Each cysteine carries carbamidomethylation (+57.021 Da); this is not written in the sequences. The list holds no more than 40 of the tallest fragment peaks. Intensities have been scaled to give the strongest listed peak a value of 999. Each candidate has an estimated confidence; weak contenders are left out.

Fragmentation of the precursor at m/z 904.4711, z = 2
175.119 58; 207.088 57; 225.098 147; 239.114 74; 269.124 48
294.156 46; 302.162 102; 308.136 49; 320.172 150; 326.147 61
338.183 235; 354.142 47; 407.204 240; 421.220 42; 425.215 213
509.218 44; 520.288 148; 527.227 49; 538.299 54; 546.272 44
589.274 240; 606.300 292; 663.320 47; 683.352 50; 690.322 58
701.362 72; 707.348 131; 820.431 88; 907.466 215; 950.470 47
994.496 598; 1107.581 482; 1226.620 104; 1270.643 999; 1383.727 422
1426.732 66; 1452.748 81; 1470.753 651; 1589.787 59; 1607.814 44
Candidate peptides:
1) VTHSIYLSSITPGNYR (confidence 0.99)
Molecular formula: C81H126N22O25
Theoretical neutral mass: 1806.9264 Da
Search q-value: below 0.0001
Order not shown by the fragments: V1-T2, P12-N14
Assignments:
175.119 58 <y1>; 207.088 57 <internal-HS-H2O>; 225.098 147 <internal-HS>; 239.114 74 <internal-TH>; 269.124 48 <internal-PGN>
294.156 46 <unassigned>; 302.162 102 <unassigned>; 308.136 49 <internal-THS-H2O>; 320.172 150 <b3-H2O>; 326.147 61 <internal-THS>
338.183 235 <b3>; 354.142 47 <unassigned>; 407.204 240 <b4-H2O>; 421.220 42 <unassigned>; 425.215 213 <b4>
509.218 44 <unassigned>; 520.288 148 <b5-H2O>; 527.227 49 <unassigned>; 538.299 54 <b5>; 546.272 44 <unassigned>
589.274 240 <y5-NH3>; 606.300 292 <y5>; 663.320 47 <unassigned>; 683.352 50 <b6-H2O>; 690.322 58 <y6-NH3>
701.362 72 <b6>; 707.348 131 <y6>; 820.431 88 <y7>; 907.466 215 <y8>; 950.470 47 <unassigned>
994.496 598 <y9>; 1107.581 482 <y10>; 1226.620 104 <unassigned>; 1270.643 999 <y11>; 1383.727 422 <y12>
1426.732 66 <unassigned>; 1452.748 81 <b14-H2O>; 1470.753 651 <b14>; 1589.787 59 <unassigned>; 1607.814 44 <y14>

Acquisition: Sample details: organism: Cuerna striata; material: spermatostyles (pooled from several males); extract: SDS-PAGE gel slice, in-gel tryptic digest; fraction: gel slice 3. The digesting enzyme was trypsin. The mass spectrometer was Orbitrap Fusion Lumos.